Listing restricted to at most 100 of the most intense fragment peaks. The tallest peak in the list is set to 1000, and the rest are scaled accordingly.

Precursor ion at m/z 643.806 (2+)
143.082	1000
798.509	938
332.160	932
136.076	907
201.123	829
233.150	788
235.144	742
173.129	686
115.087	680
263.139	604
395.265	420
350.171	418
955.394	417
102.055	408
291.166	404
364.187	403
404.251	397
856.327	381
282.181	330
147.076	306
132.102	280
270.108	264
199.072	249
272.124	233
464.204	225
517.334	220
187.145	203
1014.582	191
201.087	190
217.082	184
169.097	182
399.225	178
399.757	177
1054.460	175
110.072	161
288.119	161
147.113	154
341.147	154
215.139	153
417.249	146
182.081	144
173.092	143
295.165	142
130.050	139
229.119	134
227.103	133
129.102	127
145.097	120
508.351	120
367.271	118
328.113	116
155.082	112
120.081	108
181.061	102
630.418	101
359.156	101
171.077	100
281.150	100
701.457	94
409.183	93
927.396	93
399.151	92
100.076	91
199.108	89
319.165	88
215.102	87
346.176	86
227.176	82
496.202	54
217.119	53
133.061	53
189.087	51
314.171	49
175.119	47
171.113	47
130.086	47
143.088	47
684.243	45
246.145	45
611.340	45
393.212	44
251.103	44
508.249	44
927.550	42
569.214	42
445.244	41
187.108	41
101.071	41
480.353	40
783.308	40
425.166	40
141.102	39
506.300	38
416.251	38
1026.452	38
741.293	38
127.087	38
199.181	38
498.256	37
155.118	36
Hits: {"ATDC(+57.02)VGHDVVTL": 0.99}
Mods: carbamidomethylation on C4 | Molecular formula: C53H87N15O20S | Matched intensity: 16% | Bond coverage: 7 of 11 | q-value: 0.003 | From protein: Hexokinase-1 (HK1, P19367) | Species: Homo sapiens | Neutral mass: 1285.597 Da
Peak labels: y1 = 132.102 | y2 = 233.150 | b2 = 173.092 | b3 = 288.119 | b7 = 741.293 | b8 = 856.327 | b9 = 955.394 | b10 = 1054.460 | y2-18 = 215.139 | b2-18 = 155.082 | b3-18 = 270.108 | a2 = 145.097 | a9 = 927.396 | imm H = 110.072

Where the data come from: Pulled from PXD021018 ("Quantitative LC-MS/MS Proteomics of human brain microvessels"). The sample is from Homo sapiens. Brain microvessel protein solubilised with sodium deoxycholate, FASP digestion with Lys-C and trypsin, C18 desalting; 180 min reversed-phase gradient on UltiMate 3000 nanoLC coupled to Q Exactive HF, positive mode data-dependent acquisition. Recorded for this sample: material: brain microvessels; extract: tryptic peptides (FASP). Proteins were subjected to digestion with trypsin. Setup: Q Exactive HF, HCD.